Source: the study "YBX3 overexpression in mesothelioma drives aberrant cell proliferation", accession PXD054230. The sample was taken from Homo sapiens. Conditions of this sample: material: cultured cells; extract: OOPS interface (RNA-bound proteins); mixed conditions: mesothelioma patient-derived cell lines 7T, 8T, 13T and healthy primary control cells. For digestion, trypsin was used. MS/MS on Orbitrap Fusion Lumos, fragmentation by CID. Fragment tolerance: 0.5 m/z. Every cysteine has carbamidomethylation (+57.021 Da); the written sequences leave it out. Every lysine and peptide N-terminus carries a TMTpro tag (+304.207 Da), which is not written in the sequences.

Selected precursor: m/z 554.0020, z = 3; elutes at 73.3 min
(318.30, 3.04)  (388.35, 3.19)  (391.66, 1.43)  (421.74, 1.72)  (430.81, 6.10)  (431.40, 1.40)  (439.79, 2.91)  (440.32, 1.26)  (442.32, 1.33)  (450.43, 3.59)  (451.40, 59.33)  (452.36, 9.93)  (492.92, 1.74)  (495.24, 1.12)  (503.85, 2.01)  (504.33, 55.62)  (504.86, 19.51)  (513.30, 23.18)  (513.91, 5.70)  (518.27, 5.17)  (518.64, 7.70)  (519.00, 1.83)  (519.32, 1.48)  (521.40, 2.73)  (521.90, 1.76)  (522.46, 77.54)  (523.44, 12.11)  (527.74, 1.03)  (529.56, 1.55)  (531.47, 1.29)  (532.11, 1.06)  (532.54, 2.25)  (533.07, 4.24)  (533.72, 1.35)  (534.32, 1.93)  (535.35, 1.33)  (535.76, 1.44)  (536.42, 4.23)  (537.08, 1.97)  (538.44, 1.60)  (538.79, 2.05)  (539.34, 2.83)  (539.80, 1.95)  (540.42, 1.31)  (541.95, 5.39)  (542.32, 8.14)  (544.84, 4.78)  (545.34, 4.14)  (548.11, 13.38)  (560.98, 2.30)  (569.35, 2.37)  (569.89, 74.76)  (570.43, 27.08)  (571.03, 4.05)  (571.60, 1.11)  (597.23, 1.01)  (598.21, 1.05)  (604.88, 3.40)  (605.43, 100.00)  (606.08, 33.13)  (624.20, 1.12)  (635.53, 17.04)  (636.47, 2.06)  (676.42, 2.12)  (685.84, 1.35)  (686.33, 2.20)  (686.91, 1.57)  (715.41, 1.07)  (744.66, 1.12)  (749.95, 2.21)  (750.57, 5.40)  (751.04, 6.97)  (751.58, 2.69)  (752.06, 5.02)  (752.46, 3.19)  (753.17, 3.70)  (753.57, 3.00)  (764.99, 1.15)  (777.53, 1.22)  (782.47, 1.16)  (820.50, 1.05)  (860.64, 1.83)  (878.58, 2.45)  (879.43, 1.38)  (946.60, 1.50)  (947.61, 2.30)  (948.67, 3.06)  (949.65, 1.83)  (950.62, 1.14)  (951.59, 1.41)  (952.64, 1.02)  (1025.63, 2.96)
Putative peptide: QGSVTTFLAK (very high)
Modifications: only the fixed ones | Chemical formula: C63[13C]14H128N14[15N]4O21 | Theoretical neutral mass: 1658.9853 Da | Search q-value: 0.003 | Neutral mass: 1658.984 Da | Residues the ladder does not order: Q1-S3
Explained peaks: 451.40 y1 | 452.36 y1+i | 504.33 y2-18 or b7-18(2+) | 513.30 b7(2+) | 522.46 y2 | 523.44 y2+i | 542.32 y7(2+) | 548.11 precursor-18(3+) | 569.89 b8(2+) | 605.43 b9(2+) | 635.53 y3 | 636.47 y3+i | 676.42 b4 | 878.58 b6 | 879.43 b6+i | 1025.63 b7